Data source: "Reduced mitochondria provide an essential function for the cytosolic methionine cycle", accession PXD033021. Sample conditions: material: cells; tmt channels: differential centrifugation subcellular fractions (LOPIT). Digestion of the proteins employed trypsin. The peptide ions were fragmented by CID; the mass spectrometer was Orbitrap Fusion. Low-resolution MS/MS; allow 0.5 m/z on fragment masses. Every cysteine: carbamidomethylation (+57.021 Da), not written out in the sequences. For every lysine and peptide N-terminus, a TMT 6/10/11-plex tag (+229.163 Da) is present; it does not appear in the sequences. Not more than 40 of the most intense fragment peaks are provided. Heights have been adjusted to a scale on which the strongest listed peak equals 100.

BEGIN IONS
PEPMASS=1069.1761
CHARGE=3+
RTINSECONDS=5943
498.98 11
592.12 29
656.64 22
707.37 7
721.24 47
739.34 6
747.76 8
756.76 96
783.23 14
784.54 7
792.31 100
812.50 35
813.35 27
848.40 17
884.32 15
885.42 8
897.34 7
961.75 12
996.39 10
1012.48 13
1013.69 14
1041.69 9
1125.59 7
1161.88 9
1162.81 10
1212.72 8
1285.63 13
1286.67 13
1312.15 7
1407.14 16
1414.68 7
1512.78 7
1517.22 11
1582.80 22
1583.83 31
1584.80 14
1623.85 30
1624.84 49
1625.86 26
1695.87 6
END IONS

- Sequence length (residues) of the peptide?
  Peptide length = 27 residues.

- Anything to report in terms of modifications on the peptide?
  No, nothing to report.

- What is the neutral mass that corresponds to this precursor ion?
  Neutral mass = 3 × (m/z − 1.00728) = 3204.506 Da.

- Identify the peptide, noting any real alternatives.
  VCLHAADADEEAAPLQCIQTSETAGYR
Estimated confidence: secure

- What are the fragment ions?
    498.98 b7^2
  592.12 b9^2
  656.64 b10^2
  707.37 y12^2
  721.24 b11^2
  739.34 b4
  756.76 b12^2
  792.31 b13^2
  812.50 y14^2
  848.40 y15^2
  884.32 y8
  885.42 y8 isotope
  897.34 b15^2
  996.39 b7
  1012.48 y9
  1125.59 y10
  1161.88 b19^2
  1162.81 y21^2
  1285.63 y11
  1286.67 y11 isotope
  1582.80 b13
  1623.85 y14

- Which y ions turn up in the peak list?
  y8, y9, y10, y11, y12, y14, y15 and y21.